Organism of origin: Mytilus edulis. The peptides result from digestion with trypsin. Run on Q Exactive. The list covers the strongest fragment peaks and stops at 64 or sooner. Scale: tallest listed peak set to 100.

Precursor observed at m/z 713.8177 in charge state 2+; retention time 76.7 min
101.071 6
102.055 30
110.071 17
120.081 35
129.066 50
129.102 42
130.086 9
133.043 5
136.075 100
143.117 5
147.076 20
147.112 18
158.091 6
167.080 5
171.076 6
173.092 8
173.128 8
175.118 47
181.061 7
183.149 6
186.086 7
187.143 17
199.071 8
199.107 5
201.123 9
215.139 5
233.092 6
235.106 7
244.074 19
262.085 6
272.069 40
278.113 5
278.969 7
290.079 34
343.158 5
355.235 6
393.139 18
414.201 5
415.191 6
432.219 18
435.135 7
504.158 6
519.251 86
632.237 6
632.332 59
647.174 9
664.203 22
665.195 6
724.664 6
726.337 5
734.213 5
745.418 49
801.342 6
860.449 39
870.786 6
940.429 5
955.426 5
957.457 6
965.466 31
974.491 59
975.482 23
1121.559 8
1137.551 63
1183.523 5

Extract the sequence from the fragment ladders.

Neutral precursor mass: 1425.621 Da, from m/z 713.8177 at charge 2+.

y series, C-terminal end first, starting from the mass of water plus a proton (19.018):
y1 175.118: +156.100 = R
y3 432.219: +257.101 = a gap, perhaps A + W, or C(+57.02) + P, or E + Q
y4 519.251: +87.032 = S
y5 632.332: +113.081 = L/I
y6 745.418: +113.086 = L/I
y7 860.449: +115.031 = D
y8 974.491: +114.042 = N
y9 1137.551: +163.060 = Y
Last y ion to MH+: 289.08 = a gap, perhaps C(+57.02) + E

Sequence with mass gaps: <gap 289.08>YNDLLS<gap 257.101>R. L is written for L/I.

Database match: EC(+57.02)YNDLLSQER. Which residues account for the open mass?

Gap 289.08 -> EC(+57.02) (289.073)
Gap 257.101 -> QE (257.101)
Its calculated mass is 1425.619 Da, and the precursor gives 1425.621.

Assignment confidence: 0.99
Fragment matches:
101.071 → Imm-Q
102.055 → a1
133.043 → Imm-C(cam)
136.075 → Imm-Y
158.091 → y1-NH3
173.128 → internal-LS-CO
175.118 → y1
201.123 → internal-LS
262.085 → a2
272.069 → b2-H2O
278.113 → internal-YN
290.079 → b2
343.158 → internal-NDL
393.139 → internal-YND
415.191 → y3-NH3
432.219 → y3
435.135 → b3-H2O
519.251 → y4
632.332 → y5
664.203 → b5-H2O
745.418 → y6
860.449 → y7
957.457 → y8-NH3
974.491 → y8
1137.551 → y9